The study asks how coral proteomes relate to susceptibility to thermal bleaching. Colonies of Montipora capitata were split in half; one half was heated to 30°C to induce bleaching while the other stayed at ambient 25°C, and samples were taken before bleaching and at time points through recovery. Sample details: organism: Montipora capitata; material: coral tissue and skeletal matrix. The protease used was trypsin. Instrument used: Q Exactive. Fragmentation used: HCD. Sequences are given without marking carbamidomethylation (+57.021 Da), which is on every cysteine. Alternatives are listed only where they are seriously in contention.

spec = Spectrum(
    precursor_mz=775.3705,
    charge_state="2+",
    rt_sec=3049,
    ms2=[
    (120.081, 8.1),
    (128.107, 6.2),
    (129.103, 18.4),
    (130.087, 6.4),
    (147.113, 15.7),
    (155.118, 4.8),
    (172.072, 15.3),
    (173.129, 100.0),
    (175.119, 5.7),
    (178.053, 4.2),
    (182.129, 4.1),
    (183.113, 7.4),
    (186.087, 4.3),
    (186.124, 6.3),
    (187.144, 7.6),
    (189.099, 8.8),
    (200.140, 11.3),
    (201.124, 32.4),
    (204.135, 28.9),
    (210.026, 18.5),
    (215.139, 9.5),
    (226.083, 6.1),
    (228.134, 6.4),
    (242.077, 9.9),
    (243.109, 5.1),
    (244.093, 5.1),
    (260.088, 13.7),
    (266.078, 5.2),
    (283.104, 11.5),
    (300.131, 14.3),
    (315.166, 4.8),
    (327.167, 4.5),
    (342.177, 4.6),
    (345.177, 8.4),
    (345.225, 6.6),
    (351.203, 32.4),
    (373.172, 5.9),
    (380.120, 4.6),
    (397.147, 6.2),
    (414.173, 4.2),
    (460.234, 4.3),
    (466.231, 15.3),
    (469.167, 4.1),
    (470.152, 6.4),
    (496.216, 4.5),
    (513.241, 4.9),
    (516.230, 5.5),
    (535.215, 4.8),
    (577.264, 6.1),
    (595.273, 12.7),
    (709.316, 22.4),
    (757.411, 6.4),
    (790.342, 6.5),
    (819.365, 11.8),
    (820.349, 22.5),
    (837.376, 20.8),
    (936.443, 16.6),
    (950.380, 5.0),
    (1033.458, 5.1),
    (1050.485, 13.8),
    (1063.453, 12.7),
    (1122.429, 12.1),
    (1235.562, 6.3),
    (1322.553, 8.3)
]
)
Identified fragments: y1 +K = 147.113, y2 +G = 204.135, y3 +F = 351.203, y4 +D = 466.231, y5 +E = 595.273, y6 +N = 709.316, y7 +Q = 837.376, y8 +V = 936.443, y9 +N = 1050.485, y11 +GQ = 1235.562, b2 +SI = 201.124, b3 +N = 315.166, y1-H2O = 129.103, y1-NH3 = 130.087, y2-H2O = 186.124, y5-H2O = 577.264, y7-H2O = 819.365, y7-NH3 = 820.349, y9-NH3 = 1033.458, b2-H2O = 183.113, a2 = 173.129, int NG = 172.072, int GQ = 186.087, int IN-CO = 200.140, int NE-H2O = 226.083, int IN = 228.134, int QN = 243.109, int NE = 244.093, int NGQ = 300.131, int QNV = 342.177, int NGQN = 414.173, F immonium = 120.081
Suggested sequence: SINGQNVQNEDFGK, probability 99%
Monoisotopic mass: 1548.7168 Da
Bonds covered: 11 of 13
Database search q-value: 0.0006
Neutral mass: 1548.726 Da
Order taken from the database: S1-I2, G4-Q5